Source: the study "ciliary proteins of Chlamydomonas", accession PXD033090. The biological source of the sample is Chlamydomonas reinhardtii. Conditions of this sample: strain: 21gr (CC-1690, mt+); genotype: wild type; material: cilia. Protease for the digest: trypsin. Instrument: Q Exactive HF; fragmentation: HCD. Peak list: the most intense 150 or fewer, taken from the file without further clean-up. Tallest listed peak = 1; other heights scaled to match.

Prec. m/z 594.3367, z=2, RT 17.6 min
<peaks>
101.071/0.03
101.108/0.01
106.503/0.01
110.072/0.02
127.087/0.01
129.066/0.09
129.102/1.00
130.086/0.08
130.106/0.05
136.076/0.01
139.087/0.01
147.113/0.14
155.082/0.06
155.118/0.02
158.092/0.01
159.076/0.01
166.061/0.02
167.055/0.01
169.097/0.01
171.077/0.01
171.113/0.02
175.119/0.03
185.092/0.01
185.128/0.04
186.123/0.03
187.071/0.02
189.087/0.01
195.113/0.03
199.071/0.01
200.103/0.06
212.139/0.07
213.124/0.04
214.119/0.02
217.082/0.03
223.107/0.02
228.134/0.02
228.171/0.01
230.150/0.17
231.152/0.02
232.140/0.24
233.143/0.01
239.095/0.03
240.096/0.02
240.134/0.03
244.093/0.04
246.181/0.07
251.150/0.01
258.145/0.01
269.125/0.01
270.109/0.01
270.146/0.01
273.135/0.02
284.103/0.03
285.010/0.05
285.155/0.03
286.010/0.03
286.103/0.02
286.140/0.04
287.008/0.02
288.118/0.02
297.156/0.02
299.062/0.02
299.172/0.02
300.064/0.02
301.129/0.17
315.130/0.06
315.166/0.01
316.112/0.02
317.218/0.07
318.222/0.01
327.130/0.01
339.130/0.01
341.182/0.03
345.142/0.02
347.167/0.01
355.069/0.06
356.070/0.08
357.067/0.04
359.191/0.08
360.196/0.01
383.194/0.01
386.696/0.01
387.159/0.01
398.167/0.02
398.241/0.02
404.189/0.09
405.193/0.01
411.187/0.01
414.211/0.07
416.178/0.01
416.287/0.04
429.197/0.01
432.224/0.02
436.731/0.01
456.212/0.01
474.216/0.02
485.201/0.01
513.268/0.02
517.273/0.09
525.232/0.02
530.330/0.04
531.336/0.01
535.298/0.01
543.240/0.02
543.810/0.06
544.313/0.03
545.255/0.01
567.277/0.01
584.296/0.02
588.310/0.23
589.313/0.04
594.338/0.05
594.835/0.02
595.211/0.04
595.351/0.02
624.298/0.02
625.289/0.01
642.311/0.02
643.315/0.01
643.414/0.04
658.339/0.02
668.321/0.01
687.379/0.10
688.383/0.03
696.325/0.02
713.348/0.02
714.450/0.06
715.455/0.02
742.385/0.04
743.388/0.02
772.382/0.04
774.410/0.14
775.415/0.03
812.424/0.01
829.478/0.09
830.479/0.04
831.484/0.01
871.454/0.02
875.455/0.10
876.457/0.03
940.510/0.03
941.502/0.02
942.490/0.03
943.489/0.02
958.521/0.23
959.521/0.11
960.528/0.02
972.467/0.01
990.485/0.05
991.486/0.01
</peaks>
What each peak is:
imm(K) 101.108
y1-H2O 129.102
y1-NH3 130.086
y1-H2O isotope 130.106
y1 147.113
b2-H2O 212.139
b2-NH3 213.124
y2-H2O 228.171
b2 230.150
b2 isotope 231.152
y2 246.181
b5^2 273.135
int(NVA) 285.155
int(ALN) 299.172
int(EDA) 316.112
y3 317.218
y3 isotope 318.222
b3-H2O 341.182
b3 359.191
b3 isotope 360.196
b7^2 386.696
int(ALNV) 398.241
y4 416.287
int(EDAL) 429.197
b4-H2O 456.212
b4 474.216
y5 530.330
y5 isotope 531.336
y10-NH3^2 535.298
y10^2 543.810
y10^2 isotope 544.313
b5 545.255
p^2 594.338
p^2 isotope 594.835
y6 643.414
b6 658.339
y7 714.450
y7 isotope 715.455
b7 772.382
y8 829.478
y8 isotope 830.479
y8 2nd isotope 831.484
b8 871.454
y9-H2O 940.510
y9-NH3 941.502
b9 942.490
b9 isotope 943.489
y9 958.521
y9 isotope 959.521
y9 2nd isotope 960.528
ID: TKEDALNVAVK (confident, 99%)
Elemental formula: C51H90N14O18; Calculated monoisotopic mass: 1186.6558 Da; Precursor mass error: +2.6 ppm; Matched intensity: 48%; Bond coverage: 10 of 10; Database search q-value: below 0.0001; From protein: Radial spoke protein 17 (RSP17, Q27YT8); Position in protein: 339-349; Protein's organism: Chlamydomonas reinhardtii; Measured neutral mass: 1186.659 Da; Order taken from the database: none